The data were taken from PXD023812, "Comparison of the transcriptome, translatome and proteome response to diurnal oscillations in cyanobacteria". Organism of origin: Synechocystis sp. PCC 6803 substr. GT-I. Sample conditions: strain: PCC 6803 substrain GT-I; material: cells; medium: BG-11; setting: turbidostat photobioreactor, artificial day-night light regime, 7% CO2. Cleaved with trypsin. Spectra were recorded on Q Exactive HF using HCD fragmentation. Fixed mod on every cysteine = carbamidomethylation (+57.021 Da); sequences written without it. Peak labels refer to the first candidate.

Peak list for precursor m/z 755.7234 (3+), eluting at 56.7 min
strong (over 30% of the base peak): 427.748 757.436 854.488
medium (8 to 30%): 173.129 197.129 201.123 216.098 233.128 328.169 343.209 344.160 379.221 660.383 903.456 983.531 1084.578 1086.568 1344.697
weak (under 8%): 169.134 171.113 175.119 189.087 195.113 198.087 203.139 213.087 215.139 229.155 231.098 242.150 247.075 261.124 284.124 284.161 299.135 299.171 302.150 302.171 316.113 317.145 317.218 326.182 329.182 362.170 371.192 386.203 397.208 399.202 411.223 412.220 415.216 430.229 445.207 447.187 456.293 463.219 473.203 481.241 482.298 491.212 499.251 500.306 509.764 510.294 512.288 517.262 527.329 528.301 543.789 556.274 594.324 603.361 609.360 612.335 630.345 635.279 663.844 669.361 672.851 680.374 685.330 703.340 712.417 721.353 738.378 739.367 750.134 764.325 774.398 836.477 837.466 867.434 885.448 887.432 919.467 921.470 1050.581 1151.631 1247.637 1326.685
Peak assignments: {"175.119": "y1 +R", "343.209": "y3 +PA", "456.293": "y4 +L", "603.361": "y5 +F", "660.383": "y6 +G", "757.436": "y7 +P", "379.221": "y7^2", "854.488": "y8 +P", "427.748": "y8^2", "983.531": "y9 +E", "1084.578": "y10 +T", "1247.637": "y11 +Y", "1344.697": "y12 +P", "672.851": "y12^2", "201.123": "b2 +TV", "302.171": "b3 +T", "517.262": "b5 +SQ", "630.345": "b6 +L", "774.398": "b8 +GS", "921.470": "b9 +F", "326.182": "y3-NH3", "837.466": "y8-NH3", "1326.685": "y12-H2O", "663.844": "y12-H2O^2", "284.161": "b3-H2O", "371.192": "b4-H2O", "499.251": "b5-H2O", "612.335": "b6-H2O", "669.361": "b7-H2O", "903.456": "b9-H2O", "173.129": "a2", "171.113": "LG internal", "189.087": "TS internal", "195.113": "PP internal", "198.087": "SQ-H2O internal", "213.087": "TE-H2O internal", "216.098": "SQ internal", "231.098": "TE internal", "233.128": "PY-CO internal", "242.150": "QL internal", "261.124": "PY internal", "299.135": "TSQ-H2O internal", "299.171": "QLG internal", "302.150": "PGF internal", "317.145": "TSQ internal", "329.182": "SQL internal", "344.160": "PYT-H2O internal", "362.170": "PYT internal", "386.203": "SQLG internal", "399.202": "PPGF internal", "430.229": "TSQL internal", "491.212": "PYTE internal", "512.288": "PPGFL internal"}
Proposed peptide: TVTSQLGSFPYTEPPGFLPAR [firm, 99%]
Modified residues: none
Formula: C105H157N25O31
Theoretical neutral mass: 2264.1477 Da
Precursor error: +0.3 ppm
Bonds covered: 16 of 20
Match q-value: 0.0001
From protein: Putative amidase (sll0828, Q55424)
Taxon: Synechocystis sp.
Stretches of unproven order: T1-V2, S4-Q5, G7-S8, P19-A20